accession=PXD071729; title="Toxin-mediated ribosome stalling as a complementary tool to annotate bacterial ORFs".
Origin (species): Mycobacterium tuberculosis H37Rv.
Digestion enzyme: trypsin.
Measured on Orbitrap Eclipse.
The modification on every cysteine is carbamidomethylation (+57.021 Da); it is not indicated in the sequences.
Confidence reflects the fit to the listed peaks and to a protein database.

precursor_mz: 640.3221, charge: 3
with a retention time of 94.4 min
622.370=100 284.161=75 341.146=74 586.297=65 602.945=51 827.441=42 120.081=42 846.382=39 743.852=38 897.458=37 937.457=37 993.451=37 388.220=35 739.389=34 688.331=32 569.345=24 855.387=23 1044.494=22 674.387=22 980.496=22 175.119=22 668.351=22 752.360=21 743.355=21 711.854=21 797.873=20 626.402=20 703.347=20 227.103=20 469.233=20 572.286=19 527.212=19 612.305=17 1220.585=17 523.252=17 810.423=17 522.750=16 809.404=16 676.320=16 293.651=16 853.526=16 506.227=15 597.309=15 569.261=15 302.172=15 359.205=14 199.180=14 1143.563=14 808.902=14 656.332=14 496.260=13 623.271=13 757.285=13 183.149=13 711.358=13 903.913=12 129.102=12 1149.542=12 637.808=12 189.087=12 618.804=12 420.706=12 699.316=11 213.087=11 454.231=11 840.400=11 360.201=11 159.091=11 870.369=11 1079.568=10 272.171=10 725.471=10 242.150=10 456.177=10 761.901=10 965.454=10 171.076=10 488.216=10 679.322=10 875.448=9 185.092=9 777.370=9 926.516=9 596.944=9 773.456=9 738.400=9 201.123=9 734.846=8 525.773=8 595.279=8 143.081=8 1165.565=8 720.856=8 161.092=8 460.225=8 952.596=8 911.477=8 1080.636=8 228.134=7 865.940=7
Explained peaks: y1+ 175.119 | y3+ 360.201 | y5+ 586.297 | y5++ 293.651 | y8+ 827.441 | y9+ 926.516 | b5+ 699.316 | b6+ 846.382 | b7+ 993.451 | b9+ 1149.542 | b10+ 1220.585 | b14++ 808.902 | y8-NH3+ 810.423 | a7+ 965.454 | internal VGA 228.134 | internal GAL 242.150 | imm. F 120.081 | b14++ iso1 809.404
Proposed sequence: RYDTYFFVGALPEGQR (confidence 98%)
Calculated mass: 1917.9373 Da | Precursor error: +3.7 ppm | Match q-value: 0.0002 | Observed mass: 1917.944 Da | Order not fixed by the main ion series: R1-Y5, P12-E13
Likely also present: STLLQTMVM(ox)SAAATHSPR, 3+, precursor 639.99. Ions: b2+ 189.087 | y2+ 272.171 | b3+ 302.172 | y3+ 359.205 | y5+ 597.309 | y6+ 668.351 | y7+ 739.389 | y9+ 897.458 | y10+ 1044.494 | y11+ 1143.563